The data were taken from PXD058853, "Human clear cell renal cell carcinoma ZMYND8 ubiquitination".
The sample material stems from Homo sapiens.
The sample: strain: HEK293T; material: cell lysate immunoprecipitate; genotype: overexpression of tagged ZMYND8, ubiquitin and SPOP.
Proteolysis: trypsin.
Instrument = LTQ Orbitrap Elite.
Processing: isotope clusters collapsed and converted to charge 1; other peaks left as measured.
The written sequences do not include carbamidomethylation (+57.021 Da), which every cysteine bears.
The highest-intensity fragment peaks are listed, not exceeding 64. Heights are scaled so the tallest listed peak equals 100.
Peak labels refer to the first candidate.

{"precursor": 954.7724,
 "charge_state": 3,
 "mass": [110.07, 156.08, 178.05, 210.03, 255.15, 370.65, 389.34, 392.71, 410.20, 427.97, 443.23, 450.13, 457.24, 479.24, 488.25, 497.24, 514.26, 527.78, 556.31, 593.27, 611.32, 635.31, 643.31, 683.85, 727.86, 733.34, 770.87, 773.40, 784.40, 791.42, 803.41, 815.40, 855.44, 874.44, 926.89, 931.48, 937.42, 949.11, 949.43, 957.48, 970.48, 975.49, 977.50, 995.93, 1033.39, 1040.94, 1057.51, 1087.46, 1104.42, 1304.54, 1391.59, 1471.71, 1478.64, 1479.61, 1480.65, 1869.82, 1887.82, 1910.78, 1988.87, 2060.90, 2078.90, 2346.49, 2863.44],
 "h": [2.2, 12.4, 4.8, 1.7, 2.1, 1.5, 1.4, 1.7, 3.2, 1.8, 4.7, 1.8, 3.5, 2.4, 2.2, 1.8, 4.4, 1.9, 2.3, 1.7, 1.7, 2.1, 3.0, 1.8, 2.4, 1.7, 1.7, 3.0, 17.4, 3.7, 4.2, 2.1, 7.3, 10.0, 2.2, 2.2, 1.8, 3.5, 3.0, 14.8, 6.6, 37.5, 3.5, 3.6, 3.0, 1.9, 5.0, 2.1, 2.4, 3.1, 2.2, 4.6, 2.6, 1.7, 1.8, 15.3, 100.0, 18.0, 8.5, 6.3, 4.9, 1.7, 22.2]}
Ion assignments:
* 156.08 = y1 +H
* 255.15 = y2 +V
* 443.23 = y4 +ST
* 556.31 = y5 +L
* 784.40 = y7 +PM
* 392.71 = y7^2
* 855.44 = y8 +A
* 970.48 = y9 +D
* 1057.51 = y10 +S
* 1304.54 = y12 +SC
* 1391.59 = y13 +S
* 1478.64 = y14 +S
* 1887.82 = y18
* 1988.87 = y19 +T
* 593.27 = b6
* 803.41 = b8 +PI
* 874.44 = b9 +A
* 975.49 = b10 +T
* 488.25 = b10^2
* 1471.71 = b15
* 2078.90 = b21
* 1869.82 = y18-H2O
* 957.48 = b10-H2O
* 479.24 = b10-H2O^2
* 683.85 = b14-H2O^2
* 727.86 = b15-NH3^2
* 770.87 = b16-H2O^2
* 995.93 = b20-NH3^2
* 2060.90 = b21-H2O
* 949.11 = parent-NH3^3
* 450.13 = int(SCSD)
* 110.07 = imm. H
Call: SPHSPSPIATPPSQSSSCSDAPMLSTVH
Match confidence: 99%
Mods: only the fixed ones | Elemental formula: C119H188N34O44S2 | Explained intensity: 73% | Cleavages seen: 15 of 27 | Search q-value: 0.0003 | Source protein: Bcl-2-associated transcription factor 1 (BCLAF1, Q9NYF8) | Residues: 225-252 | Species: Homo sapiens | Neutral mass: 2861.295 Da | Cleavage: one end was not made by the enzyme | Order not shown by the fragments: S1-S6, P7-I8, P11-Q14, S17-C18, P22-M23, S25-T26